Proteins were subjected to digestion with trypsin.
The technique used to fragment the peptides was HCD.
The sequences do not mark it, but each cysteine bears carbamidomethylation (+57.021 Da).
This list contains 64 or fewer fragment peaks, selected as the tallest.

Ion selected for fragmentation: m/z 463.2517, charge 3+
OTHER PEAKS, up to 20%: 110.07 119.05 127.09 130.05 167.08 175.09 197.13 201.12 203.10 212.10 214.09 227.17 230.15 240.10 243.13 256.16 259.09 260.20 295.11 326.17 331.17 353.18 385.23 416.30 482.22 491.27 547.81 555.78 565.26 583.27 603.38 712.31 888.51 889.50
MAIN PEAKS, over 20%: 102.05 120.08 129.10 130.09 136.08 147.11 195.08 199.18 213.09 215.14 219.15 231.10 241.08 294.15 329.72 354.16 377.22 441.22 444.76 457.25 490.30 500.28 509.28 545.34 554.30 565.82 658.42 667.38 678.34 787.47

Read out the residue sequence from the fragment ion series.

With a charge of 3+, the precursor at m/z 463.2517 amounts to 1386.733 Da as a neutral molecule.

In the y series, reading runs from the C-terminus and begins at water plus a proton (19.018):
y1 147.11: +128.09 = K
y2 260.20: +113.09 = L/I
y3 416.30: +156.10 = R
y4 545.34: +129.04 = E
y5 658.42: +113.08 = L/I
y6 787.47: +129.05 = E
y7 888.51: +101.04 = T
From the final y ion to the full peptide (MH+): 499.23 = a gap of unknown composition

Putting the steps together: <gap 499.23>TELERLK. This is not a full sequence. L is written for L/I.

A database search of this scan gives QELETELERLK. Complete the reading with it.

499.23: QELE, 499.228 by calculation
The whole peptide comes to 1386.735 Da, against 1386.733 measured.

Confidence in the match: 99%
Labelled peaks: 147.11: y1, 260.20: y2, 416.30: y3, 545.34: y4, 658.42: y5, 329.72: y5^2, 787.47: y6, 888.51: y7, 444.76: y7^2, 509.28: y8^2, 565.82: y9^2, 129.10: y1-18, 130.09: y1-17, 385.23: y6-18^2, 500.28: y8-18^2, 240.10: b2-18, 241.08: b2-17, 353.18: b3-18, 354.16: b3-17, 482.22: b4-18, 583.27: b5-18, 712.31: b6-18, 555.78: b9-18^2, 457.25: precursor-18^3, 203.10: int ET-28, 213.09: int ET-18, 215.14: int EL-28, 231.10: int ET, 243.13: int EL, 102.05: immonium E